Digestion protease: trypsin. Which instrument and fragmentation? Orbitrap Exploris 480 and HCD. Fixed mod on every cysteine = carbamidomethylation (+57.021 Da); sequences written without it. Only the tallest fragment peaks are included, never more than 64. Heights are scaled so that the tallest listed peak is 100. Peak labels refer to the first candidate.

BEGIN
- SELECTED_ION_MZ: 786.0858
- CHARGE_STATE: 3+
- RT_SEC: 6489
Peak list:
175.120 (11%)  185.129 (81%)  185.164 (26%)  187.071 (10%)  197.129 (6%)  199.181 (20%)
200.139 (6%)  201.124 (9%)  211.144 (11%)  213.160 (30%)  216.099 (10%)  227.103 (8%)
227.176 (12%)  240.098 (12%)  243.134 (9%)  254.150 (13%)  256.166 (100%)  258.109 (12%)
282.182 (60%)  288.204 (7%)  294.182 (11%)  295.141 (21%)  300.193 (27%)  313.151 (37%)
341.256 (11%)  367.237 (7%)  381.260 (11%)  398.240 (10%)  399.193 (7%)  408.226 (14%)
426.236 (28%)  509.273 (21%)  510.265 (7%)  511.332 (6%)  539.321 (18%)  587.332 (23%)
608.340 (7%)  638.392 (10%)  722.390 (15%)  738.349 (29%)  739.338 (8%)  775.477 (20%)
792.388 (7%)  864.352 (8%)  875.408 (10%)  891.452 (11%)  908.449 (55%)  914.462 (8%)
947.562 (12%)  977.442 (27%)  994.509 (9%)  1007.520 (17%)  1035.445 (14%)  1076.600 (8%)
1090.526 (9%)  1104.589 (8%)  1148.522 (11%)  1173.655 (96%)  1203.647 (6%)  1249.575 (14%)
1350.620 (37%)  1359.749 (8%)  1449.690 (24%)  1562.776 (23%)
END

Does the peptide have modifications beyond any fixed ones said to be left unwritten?
Nope.

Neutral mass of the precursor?
It comes to 2355.236 Da, via (m/z − 1.00728) × 3.

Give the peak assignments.
738.349 y6+; 875.408 y7+; 1035.445 y8+; 1148.522 y9+; 1249.575 y10+; 1350.620 y11+; 1449.690 y12+; 1562.776 y13+; 994.509 y17++; 185.129 b2+; 256.166 b3+; 200.139 y2-H2O+; 201.124 y2-NH3+; 282.182 int. ALP; 295.141 int. PSQ-H2O; 313.151 int. PSQ; 426.236 int. LPSQ; 539.321 int. PSQIL; 638.392 int. PSQILV

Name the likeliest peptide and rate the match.
1) IAALPSQILVTTICHPMEYAK: 99%
Another precursor seems to contribute: VLSVPEATPFTAVLK/2 at m/z 786.46, with 213.160 b2+; 300.193 b3+; 775.477 y7+; 947.562 y9+; 1076.600 y10+; 1173.655 y11+; 1359.749 y13+